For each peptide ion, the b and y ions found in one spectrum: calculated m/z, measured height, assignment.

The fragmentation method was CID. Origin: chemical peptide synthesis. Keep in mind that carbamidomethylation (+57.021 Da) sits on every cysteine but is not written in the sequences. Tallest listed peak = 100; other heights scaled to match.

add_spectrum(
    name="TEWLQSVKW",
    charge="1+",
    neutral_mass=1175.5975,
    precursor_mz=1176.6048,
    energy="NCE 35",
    peaks={
    333.19: (1, "y2"),
    417.18: (29, "b3"),
    432.26: (2, "y3"),
    519.29: (17, "y4"),
    530.26: (20, "b4"),
    647.35: (10, "y5"),
    658.32: (13, "b5"),
    745.35: (20, "b6"),
    760.44: (12, "y6"),
    844.42: (30, "b7"),
    946.51: (47, "y7"),
    972.51: (100, "b8"),
    1075.56: (1, "y8")
}
)

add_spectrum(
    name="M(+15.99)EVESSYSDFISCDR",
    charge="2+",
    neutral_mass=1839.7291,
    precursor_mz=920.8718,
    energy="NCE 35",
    peaks={
    277.09: (9, "b2"),
    376.15: (16, "b3"),
    450.18: (13, "y3"),
    505.20: (22, "b4"),
    537.21: (100, "y4"),
    592.23: (14, "b5"),
    625.26: (7, "y10^2+"),
    650.29: (32, "y5"),
    668.78: (3, "y11^2+"),
    679.26: (7, "b6"),
    782.83: (6, "y13^2+"),
    797.36: (32, "y6"),
    842.32: (18, "b7"),
    912.39: (94, "y7"),
    929.36: (12, "b8"),
    999.42: (56, "y8"),
    1044.38: (3, "b9"),
    1162.48: (33, "y9"),
    1191.45: (10, "b10"),
    1249.52: (34, "y10"),
    1304.54: (25, "b11"),
    1336.55: (52, "y11"),
    1465.59: (33, "y12"),
    1564.66: (11, "y13"),
    1666.62: (13, "b14")
}
)

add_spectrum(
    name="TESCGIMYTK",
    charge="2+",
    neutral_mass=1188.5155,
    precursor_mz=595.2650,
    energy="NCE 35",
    peaks={
    231.10: (23, "b2"),
    248.16: (6, "y2"),
    318.13: (3, "b3"),
    328.18: (1, "y5^2+"),
    411.22: (13, "y3"),
    436.70: (1, "y7^2+"),
    478.16: (5, "b4"),
    480.22: (11, "y8^2+"),
    535.18: (2, "b5"),
    542.26: (26, "y4"),
    544.74: (6, "y9^2+"),
    648.27: (8, "b6"),
    655.35: (3, "y5"),
    712.37: (16, "y6"),
    779.31: (5, "b7"),
    872.40: (14, "y7"),
    942.37: (6, "b8"),
    959.43: (100, "y8"),
    1043.42: (7, "b9"),
    1088.48: (1, "y9")
}
)

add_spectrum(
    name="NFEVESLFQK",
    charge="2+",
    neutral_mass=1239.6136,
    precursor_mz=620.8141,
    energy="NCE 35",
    peaks={
    262.12: (50, "b2"),
    275.17: (6, "y2"),
    376.20: (3, "y6^2+"),
    391.16: (48, "b3"),
    422.24: (38, "y3"),
    425.74: (1, "y7^2+"),
    490.23: (39, "b4"),
    490.26: (39, "y8^2+"),
    535.32: (15, "y4"),
    563.79: (14, "y9^2+"),
    706.30: (7, "b6"),
    751.40: (81, "y6"),
    819.39: (14, "b7"),
    850.47: (77, "y7"),
    966.46: (8, "b8"),
    979.51: (100, "y8"),
    1094.52: (13, "b9"),
    1126.58: (1, "y9")
}
)

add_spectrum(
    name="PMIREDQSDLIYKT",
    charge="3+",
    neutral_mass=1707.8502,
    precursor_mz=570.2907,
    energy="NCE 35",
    peaks={
    229.10: (11, "b2"),
    248.16: (9, "y2"),
    249.65: (3, "b4^2+"),
    262.66: (1, "y4^2+"),
    314.17: (3, "b5^2+"),
    319.20: (1, "y5^2+"),
    342.18: (4, "b3"),
    371.68: (37, "b6^2+"),
    411.22: (21, "y3"),
    420.23: (1, "y7^2+"),
    435.71: (19, "b7^2+"),
    479.23: (10, "b8^2+"),
    498.29: (8, "b4"),
    524.31: (36, "y4"),
    536.74: (100, "b9^2+"),
    541.77: (5, "y9^2+"),
    593.28: (65, "b10^2+"),
    606.29: (1, "y10^2+"),
    627.33: (9, "b5"),
    637.39: (22, "y5"),
    649.82: (59, "b11^2+"),
    684.34: (12, "y11^2+"),
    731.36: (50, "b12^2+"),
    740.89: (67, "y12^2+"),
    742.36: (12, "b6"),
    752.42: (13, "y6"),
    795.40: (24, "b13^2+"),
    806.41: (54, "y13^2+"),
    839.45: (15, "y7"),
    870.41: (10, "b7"),
    957.45: (7, "b8"),
    967.51: (14, "y8"),
    1072.47: (13, "b9"),
    1082.54: (1, "y9"),
    1185.56: (15, "b10"),
    1211.58: (1, "y10"),
    1298.64: (11, "b11"),
    1461.70: (3, "b12")
}
)

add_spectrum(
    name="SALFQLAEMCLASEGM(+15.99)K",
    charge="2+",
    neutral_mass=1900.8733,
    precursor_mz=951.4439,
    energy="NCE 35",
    peaks={
    272.16: (1, "b3"),
    294.15: (3, "y2"),
    351.17: (22, "y3"),
    419.23: (7, "b4"),
    456.20: (1, "y8^2+"),
    480.21: (22, "y4"),
    521.72: (2, "y9^2+"),
    547.29: (9, "b5"),
    567.24: (100, "y5"),
    586.24: (2, "y10^2+"),
    621.76: (4, "y11^2+"),
    638.28: (51, "y6"),
    660.37: (24, "b6"),
    678.30: (2, "y12^2+"),
    731.41: (25, "b7"),
    742.33: (10, "y13^2+"),
    751.37: (33, "y7"),
    815.87: (36, "y14^2+"),
    860.45: (38, "b8"),
    872.41: (15, "y15^2+"),
    907.93: (8, "y16^2+"),
    911.40: (92, "y8"),
    991.49: (35, "b9"),
    1042.44: (83, "y9"),
    1151.52: (18, "b10"),
    1171.48: (84, "y10"),
    1242.52: (88, "y11"),
    1264.61: (33, "b11"),
    1335.64: (77, "b12"),
    1355.60: (38, "y12"),
    1422.68: (21, "b13"),
    1483.66: (15, "y13"),
    1551.72: (10, "b14"),
    1608.74: (3, "b15"),
    1630.73: (2, "y14"),
    1743.81: (1, "y15"),
    1755.78: (10, "b16")
}
)

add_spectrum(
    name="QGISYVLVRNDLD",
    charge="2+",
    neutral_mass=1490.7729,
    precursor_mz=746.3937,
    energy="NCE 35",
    peaks={
    247.13: (3, "y2"),
    299.17: (10, "b3"),
    362.16: (1, "y3"),
    366.19: (1, "y6^2+"),
    386.20: (11, "b4"),
    472.26: (2, "y8^2+"),
    476.20: (4, "y4"),
    508.80: (2, "b9^2+"),
    549.27: (9, "b5"),
    597.31: (2, "y10^2+"),
    623.33: (71, "b11^2+"),
    632.30: (100, "y5"),
    648.34: (10, "b6"),
    653.85: (3, "y11^2+"),
    679.88: (65, "b12^2+"),
    682.36: (1, "y12^2+"),
    731.37: (29, "y6"),
    761.42: (5, "b7"),
    844.45: (68, "y7"),
    860.49: (13, "b8"),
    943.52: (32, "y8"),
    1016.59: (15, "b9"),
    1106.58: (12, "y9"),
    1130.63: (3, "b10"),
    1193.62: (29, "y10"),
    1245.66: (8, "b11"),
    1306.70: (2, "y11"),
    1358.74: (1, "b12"),
    1363.72: (1, "y12")
}
)

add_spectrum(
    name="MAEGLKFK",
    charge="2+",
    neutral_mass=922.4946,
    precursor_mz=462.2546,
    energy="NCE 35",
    peaks={
    147.11: (3, "y1"),
    203.08: (34, "b2"),
    268.18: (1, "y4^2+"),
    294.18: (13, "y2"),
    296.69: (1, "y5^2+"),
    332.13: (16, "b3"),
    361.22: (13, "y6^2+"),
    389.15: (3, "b4"),
    389.20: (3, "b7^2+"),
    396.73: (34, "y7^2+"),
    422.28: (14, "y3"),
    502.23: (6, "b5"),
    535.36: (7, "y4"),
    592.38: (61, "y5"),
    630.33: (3, "b6"),
    721.42: (100, "y6"),
    777.40: (13, "b7"),
    792.46: (53, "y7")
}
)